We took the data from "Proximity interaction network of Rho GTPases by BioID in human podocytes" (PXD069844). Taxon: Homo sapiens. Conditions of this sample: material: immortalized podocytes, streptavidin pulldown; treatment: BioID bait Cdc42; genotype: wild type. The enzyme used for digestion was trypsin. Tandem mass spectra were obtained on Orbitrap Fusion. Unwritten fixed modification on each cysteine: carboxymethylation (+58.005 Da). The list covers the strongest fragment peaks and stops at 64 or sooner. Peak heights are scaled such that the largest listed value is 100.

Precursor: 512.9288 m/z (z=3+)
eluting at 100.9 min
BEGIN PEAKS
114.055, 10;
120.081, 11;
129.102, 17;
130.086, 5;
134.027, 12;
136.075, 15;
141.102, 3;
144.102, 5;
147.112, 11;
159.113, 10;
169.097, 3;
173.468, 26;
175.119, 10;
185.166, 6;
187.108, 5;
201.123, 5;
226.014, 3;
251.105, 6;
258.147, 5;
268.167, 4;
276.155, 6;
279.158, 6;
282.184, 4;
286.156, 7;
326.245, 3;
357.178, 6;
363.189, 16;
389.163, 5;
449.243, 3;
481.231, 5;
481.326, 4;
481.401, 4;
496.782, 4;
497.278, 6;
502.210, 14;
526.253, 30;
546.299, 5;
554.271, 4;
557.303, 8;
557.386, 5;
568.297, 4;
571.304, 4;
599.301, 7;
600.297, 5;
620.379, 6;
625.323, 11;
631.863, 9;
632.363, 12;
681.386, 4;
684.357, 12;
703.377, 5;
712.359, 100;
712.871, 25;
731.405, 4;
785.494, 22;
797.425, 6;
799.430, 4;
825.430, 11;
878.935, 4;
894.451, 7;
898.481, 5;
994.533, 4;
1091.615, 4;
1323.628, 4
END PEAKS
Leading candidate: [Acetyl]-ACARPLISVYSEK [almost certain]
Molecular formula: C67H109N17O22S; Theoretical neutral mass: 1535.7654 Da; Precursor mass error: -0.5 ppm; Intensity explained: 53%; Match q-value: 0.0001; From protein: Large ribosomal subunit protein uL4 (RPL4, P36578); Location: 2-14; Observed mass: 1535.765 Da; Order not fixed by the main ion series: A3-R4, P5-I7
Matched peaks: y1+ = 147.112 | y2+ = 276.155 | y3+ = 363.189 | y4+ = 526.253 | y5+ = 625.323 | y6+ = 712.359 | y11++ = 631.863 | b1+ = 114.055 | b4+ = 502.210 | b7+ = 825.430 | y1-H2O+ = 129.102 | y1-NH3+ = 130.086 | y2-H2O+ = 258.147 | b8-H2O+ = 894.451 | internal SV-CO = 159.113 | internal SV-H2O = 169.097 | internal SV = 187.108 | internal IS = 201.123 | internal YS = 251.105 | internal CAR = 389.163 | imm(Y) = 136.075 | y11++ M+1 = 632.363